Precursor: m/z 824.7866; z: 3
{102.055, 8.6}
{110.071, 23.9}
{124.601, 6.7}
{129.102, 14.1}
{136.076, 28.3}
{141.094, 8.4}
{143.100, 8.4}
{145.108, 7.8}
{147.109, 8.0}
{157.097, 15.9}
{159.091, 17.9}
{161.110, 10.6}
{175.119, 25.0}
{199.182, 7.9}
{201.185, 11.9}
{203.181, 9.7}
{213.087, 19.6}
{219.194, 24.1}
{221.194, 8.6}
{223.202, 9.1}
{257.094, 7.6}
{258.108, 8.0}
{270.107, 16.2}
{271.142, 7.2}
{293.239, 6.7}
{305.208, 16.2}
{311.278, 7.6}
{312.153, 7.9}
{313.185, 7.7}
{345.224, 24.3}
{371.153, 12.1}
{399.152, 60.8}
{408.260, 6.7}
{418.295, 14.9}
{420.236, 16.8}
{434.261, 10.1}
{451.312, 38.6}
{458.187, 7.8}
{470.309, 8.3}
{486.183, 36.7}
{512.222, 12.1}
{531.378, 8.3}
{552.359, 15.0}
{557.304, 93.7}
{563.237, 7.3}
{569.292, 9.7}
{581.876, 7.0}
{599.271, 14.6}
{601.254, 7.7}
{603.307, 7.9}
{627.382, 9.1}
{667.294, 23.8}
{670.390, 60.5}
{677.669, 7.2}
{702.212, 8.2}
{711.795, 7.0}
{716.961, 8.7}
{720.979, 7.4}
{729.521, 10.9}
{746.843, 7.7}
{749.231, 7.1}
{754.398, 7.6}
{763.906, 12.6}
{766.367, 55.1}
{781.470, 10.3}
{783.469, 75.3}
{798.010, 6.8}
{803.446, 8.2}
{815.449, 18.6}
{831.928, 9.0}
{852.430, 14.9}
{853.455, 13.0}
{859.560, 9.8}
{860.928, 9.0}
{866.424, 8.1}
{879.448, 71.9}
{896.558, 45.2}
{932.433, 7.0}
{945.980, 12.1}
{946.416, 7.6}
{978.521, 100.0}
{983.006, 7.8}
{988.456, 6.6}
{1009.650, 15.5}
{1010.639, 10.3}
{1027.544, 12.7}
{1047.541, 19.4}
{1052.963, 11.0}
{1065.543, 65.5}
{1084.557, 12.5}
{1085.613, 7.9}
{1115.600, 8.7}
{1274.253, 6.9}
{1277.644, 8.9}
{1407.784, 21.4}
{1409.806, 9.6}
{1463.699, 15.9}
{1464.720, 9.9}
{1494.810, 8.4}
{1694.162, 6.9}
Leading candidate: [+304.2054]-DC[+57.0215]SVLVSPDGELLLLPDVAR, very strong, 99%
PTMs: an iTRAQ 8-plex tag on the N-terminus and carbamidomethylation on C2 | Molecular formula: C101[13C]7H182N27[15N]O35S | Theoretical neutral mass: 2471.3248 Da | Precursor mass error: +5.3 ppm | Matched intensity: 50% | Backbone bonds with an ion: 14 of 19 | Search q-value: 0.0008 | From protein: SBF1/SBF2 domain-containing protein (PTTT1_LOCUS29126, A0A8J9T5X1) | Neutral mass: 2471.338 Da | Residues whose order the peaks leave open: C2-S3, P8-D9, G10-E11, P16-D17, V18-A19
Fragment annotation: 175.119 = y1+ +R; 345.224 = y3+ +VA; 557.304 = y5+ +PD; 670.390 = y6+ +L; 783.469 = y7+ +L; 896.558 = y8+ +L; 1009.650 = y9+ +L; 1407.784 = y13+; 1494.810 = y14+ +S; 420.236 = b1+ +[+304.2054]-D; 667.294 = b3+ +C[+57.0215]S; 766.367 = b4+ +V; 879.448 = b5+ +L; 978.521 = b6+ +V; 1065.543 = b7+ +S; 1277.644 = b9+ +PD; 1463.699 = b11+ +GE; 1047.541 = b7-H2O+; 213.087 = int. PD; 270.107 = int. PDG; 312.153 = int. PDV; 399.152 = int. PDGE; 102.055 = Imm-E

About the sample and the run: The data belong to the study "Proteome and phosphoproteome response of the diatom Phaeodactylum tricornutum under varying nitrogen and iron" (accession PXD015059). The sample under study is from Phaeodactylum tricornutum. The sample was digested using trypsin. Instrument = LTQ Orbitrap Velos.